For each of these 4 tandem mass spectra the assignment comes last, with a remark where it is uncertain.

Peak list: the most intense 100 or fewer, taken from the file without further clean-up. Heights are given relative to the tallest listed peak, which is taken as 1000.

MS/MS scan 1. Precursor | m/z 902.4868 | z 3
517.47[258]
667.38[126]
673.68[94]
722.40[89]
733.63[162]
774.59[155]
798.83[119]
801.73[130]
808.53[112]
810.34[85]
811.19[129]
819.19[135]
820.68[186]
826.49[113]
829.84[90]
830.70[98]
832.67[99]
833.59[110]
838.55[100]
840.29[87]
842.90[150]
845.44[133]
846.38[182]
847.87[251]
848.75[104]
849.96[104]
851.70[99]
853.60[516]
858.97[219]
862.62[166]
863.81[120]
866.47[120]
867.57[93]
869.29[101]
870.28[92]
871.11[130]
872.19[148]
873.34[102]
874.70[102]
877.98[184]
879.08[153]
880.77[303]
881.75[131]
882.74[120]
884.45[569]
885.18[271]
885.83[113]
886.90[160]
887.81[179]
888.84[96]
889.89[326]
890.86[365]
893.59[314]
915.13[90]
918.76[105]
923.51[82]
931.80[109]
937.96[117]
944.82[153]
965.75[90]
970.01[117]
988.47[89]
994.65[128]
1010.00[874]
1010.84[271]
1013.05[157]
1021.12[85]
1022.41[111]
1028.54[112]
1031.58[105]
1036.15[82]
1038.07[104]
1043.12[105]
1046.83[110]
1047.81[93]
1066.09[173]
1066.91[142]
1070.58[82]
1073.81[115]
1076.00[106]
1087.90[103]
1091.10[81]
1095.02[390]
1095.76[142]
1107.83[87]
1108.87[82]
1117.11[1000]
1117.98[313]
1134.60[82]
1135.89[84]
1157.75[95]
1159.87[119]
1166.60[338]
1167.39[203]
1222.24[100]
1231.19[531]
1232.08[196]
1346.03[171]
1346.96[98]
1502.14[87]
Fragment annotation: 517.47 y5; 673.68 y13²⁺ or y19³⁺; 733.63 y7; 798.83 y15²⁺; 832.67 y8; 853.60 y24³⁺; 887.81 b16²⁺; 931.80 y9; 1010.00 y19²⁺; 1046.83 y10; 1047.81 y10+i; 1095.02 b20²⁺; 1117.11 y21²⁺; 1159.87 y11; 1166.60 y22²⁺
What it could be:
- FPEVTLPLLVIHGELDVVTDPEGSK at M+1 - 0.99

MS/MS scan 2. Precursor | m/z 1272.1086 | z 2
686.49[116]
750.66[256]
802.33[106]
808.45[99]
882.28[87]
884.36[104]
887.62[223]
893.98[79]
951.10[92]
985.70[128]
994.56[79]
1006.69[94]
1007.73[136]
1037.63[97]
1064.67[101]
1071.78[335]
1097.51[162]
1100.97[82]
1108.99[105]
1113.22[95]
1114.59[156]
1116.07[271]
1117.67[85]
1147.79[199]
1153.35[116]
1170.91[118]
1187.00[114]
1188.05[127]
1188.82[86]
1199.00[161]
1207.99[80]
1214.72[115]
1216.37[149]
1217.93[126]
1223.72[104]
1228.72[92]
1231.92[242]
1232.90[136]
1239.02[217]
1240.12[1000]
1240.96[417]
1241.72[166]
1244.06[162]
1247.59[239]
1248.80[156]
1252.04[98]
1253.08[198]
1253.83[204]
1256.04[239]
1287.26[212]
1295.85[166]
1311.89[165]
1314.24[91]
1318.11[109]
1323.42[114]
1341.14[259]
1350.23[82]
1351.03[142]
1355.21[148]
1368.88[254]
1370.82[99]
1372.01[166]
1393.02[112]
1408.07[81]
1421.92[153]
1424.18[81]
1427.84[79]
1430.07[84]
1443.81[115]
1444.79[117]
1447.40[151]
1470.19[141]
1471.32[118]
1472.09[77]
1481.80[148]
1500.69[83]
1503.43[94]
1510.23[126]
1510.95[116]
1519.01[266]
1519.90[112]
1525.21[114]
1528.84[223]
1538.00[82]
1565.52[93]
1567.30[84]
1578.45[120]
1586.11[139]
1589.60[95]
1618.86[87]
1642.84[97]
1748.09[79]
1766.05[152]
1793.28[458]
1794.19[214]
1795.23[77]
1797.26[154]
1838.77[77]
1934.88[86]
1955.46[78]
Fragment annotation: 750.66 y6; 887.62 y7; 1071.78 y9; 1170.91 y10; 1586.11 y14; 1793.28 b17; 1794.19 b17+i
What it could be:
- LVVDEATNDDNSVVALHPETM(ox)EK at M+1 - 0.25

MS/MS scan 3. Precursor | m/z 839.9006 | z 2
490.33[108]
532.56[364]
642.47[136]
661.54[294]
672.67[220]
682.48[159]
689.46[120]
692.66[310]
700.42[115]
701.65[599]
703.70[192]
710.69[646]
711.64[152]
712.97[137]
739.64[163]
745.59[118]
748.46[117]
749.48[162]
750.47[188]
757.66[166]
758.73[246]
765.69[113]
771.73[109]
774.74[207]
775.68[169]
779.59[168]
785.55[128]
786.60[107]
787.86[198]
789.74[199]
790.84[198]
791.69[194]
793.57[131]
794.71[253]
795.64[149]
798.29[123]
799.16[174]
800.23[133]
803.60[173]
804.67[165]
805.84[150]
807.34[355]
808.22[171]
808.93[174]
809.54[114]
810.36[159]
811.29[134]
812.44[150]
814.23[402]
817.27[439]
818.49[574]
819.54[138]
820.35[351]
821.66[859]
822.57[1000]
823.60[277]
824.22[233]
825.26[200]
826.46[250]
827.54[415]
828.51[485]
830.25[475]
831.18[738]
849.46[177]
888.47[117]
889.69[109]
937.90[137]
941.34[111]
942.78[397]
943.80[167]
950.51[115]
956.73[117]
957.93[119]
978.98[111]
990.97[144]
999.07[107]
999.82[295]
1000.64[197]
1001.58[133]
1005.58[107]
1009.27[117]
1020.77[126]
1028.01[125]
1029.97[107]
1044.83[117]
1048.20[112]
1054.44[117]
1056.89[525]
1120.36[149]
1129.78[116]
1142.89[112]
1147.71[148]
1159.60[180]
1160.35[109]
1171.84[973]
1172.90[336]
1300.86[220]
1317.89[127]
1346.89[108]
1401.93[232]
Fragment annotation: 490.33 b4-H2O; 532.56 y5; 661.54 y6; 701.65 y14²⁺; 757.66 y7-NH3; 758.73 y15²⁺; 774.74 y7; 831.18 precursor-H2O²⁺; 942.78 y9; 943.80 y9+i; 999.82 y10; 1056.89 y11; 1147.71 b11; 1171.84 y12; 1172.90 y12+i; 1300.86 y13; 1317.89 b13; 1401.93 y14
What it could be:
- YNTEN(deam)GGPALEGLTNK - 0.98

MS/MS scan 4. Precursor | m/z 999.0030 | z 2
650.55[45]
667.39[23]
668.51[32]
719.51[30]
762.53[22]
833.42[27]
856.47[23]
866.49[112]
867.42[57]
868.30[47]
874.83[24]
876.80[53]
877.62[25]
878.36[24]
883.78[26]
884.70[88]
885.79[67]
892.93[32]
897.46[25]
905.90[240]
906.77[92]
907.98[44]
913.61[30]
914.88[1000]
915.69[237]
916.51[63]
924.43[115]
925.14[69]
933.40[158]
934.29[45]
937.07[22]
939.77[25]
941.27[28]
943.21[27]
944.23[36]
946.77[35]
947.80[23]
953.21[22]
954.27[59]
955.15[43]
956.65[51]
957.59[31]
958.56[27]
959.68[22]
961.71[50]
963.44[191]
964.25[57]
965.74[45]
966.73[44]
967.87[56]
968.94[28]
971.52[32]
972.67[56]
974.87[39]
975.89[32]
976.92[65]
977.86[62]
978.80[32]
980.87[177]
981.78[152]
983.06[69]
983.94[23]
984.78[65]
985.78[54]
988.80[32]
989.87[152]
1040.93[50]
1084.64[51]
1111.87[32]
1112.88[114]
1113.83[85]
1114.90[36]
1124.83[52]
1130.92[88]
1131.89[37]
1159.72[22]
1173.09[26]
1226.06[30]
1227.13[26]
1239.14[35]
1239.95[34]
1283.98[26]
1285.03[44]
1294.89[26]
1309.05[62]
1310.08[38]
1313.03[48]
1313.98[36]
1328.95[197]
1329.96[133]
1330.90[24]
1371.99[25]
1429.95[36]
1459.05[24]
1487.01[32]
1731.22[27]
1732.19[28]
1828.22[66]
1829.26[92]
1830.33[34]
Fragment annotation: 650.55 b7-H2O; 668.51 b7; 762.53 y7; 905.90 y18-H2O²⁺; 914.88 y18²⁺; 946.77 y9; 947.80 y9+i; 963.44 y19²⁺; 989.87 precursor-H2O²⁺; 1112.88 y11-H2O; 1113.83 y11-H2O+i; 1130.92 y11; 1131.89 y11+i; 1328.95 y13; 1329.96 y13+i; 1429.95 y14; 1487.01 y15; 1731.22 y17; 1732.19 y17+i; 1828.22 y18; 1829.26 y18+i
What it could be:
- APPPFGTPTPSPSAGSPFQR at M+1 - 0.25

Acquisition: Organism(s): Selaginella moellendorffii. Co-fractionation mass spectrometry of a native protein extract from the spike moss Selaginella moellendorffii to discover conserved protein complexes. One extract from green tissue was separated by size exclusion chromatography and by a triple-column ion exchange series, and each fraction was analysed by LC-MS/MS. The sample: run type: fraction series; material: green tissue; extract: native protein extract, size exclusion chromatography; fraction: SEC fraction 20. enzyme=trypsin. Instrument for these spectra: Orbitrap Fusion Lumos. Expect fragment mass errors of up to 0.5 m/z.